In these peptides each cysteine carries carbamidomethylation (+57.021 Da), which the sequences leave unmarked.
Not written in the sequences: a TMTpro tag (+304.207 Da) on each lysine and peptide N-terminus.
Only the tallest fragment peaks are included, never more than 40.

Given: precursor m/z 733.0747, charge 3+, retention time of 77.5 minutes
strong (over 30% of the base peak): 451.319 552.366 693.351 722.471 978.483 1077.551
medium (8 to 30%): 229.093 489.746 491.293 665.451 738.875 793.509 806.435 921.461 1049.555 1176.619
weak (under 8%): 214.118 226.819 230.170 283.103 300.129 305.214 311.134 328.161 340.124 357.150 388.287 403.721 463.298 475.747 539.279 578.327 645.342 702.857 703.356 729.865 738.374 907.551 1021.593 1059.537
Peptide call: WSDIDGVVNNAGITK (99%)
Mods: only the fixed ones
Molecular formula: C85[13C]14H159N21[15N]4O30
Calculated monoisotopic mass: 2196.2036 Da
Cleavages seen: 14 of 14
Protein: 3-oxoacyl-[acyl-carrier-protein] reductase (B9G79_09045, A0A1Z3N8A1)
Protein positions: 82-96
Organism: Bdellovibrio bacteriovorus
Neutral mass: 2196.202 Da
Order not shown by the fragments: none
Explained peaks: [(214.118, "internal VN"), (229.093, "internal NN"), (300.129, "internal NNA"), (305.214, "whole tag"), (328.161, "internal VNN"), (357.150, "internal NNAG"), (451.319, "y1"), (463.298, "a1"), (491.293, "b1"), (552.366, "y2"), (578.327, "b2"), (665.451, "y3"), (693.351, "b3"), (722.471, "y4"), (793.509, "y5"), (806.435, "b4"), (907.551, "y6"), (921.461, "b5"), (978.483, "b6"), (1021.593, "y7"), (1049.555, "a7"), (1059.537, "b7-H2O"), (1077.551, "b7"), (1176.619, "b8")]

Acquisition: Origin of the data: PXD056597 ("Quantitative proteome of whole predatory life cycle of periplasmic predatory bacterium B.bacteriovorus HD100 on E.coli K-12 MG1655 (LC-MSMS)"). Material from Bdellovibrio bacteriovorus HD100 was analysed. The protease here was trypsin. Measurements were performed with Orbitrap Fusion Lumos as the instrument.